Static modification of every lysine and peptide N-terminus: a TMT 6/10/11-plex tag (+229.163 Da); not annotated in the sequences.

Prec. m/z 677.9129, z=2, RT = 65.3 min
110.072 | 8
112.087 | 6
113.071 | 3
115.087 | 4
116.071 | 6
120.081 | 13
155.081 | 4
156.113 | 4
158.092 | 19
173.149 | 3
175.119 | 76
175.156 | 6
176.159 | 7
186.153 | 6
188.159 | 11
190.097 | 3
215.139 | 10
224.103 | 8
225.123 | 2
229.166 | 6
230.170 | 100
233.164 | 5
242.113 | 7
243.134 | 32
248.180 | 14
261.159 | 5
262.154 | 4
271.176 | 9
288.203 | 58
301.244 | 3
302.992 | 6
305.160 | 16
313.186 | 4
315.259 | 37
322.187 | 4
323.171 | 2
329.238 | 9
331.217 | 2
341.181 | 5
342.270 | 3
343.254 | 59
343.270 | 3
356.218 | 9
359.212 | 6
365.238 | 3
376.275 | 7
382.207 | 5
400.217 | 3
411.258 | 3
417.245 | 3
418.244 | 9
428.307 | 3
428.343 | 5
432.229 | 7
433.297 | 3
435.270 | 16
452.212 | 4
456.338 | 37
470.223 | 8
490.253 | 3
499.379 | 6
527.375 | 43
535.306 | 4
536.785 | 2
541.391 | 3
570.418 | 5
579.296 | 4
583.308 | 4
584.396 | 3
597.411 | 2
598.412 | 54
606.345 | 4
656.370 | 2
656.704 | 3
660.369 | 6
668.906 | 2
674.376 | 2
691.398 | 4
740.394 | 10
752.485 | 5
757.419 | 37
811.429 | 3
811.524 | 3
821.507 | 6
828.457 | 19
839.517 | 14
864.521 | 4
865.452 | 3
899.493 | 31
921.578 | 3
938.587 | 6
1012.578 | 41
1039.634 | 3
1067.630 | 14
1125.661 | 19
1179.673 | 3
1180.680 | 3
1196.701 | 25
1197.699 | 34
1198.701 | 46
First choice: LLAAPGSVELR (prob. 99%)
Modified residues: only the fixed ones
Formula: C58[13C]4H108N15[15N]O17
Organism: Equus caballus
Residues whose order the peaks leave open: none
Fragment annotation: 230.170 intact tag, 175.119 y1, 343.254 b1, 288.203 y2, 598.412 b4, 527.375 b3, 1012.578 y10, 315.259 a1, 456.338 b2, 757.419 y7, 243.134 internal-EL, 899.493 y9, 158.092 y1-NH3, 828.457 y8, 839.517 b7, 1067.630 b9, 215.139 internal-EL-CO, 740.394 y7-NH3, 271.176 y2-NH3, 470.223 internal-PGSVE, 224.103 internal-PGS-H2O, 242.113 internal-PGS, 938.587 b8, 499.379 a3, 112.087 imm. R-NH3, 821.507 b7-H2O, 660.369 y6, 570.418 a4, 752.485 b6, 341.181 internal-PGSV, 428.343 a2, 583.308 internal-PGSVEL, 155.081 internal-PG, 811.524 a7, 811.429 y8-NH3, 417.245 y3, 1039.634 a9, 400.217 y3-NH3, 668.906 parent-H2O^2+, 225.123 internal-EL-H2O

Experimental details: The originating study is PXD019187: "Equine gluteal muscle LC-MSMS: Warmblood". The sample material stems from Equus caballus. Recorded for this sample: strain: Warmblood; material: gluteus medius muscle; mixed groups: myofibrillar myopathy and control horses in one TMT10 set; extract: RIPA buffer protein extract, tryptic peptides. The enzyme used for digestion was trypsin. Acquired on Q Exactive HF.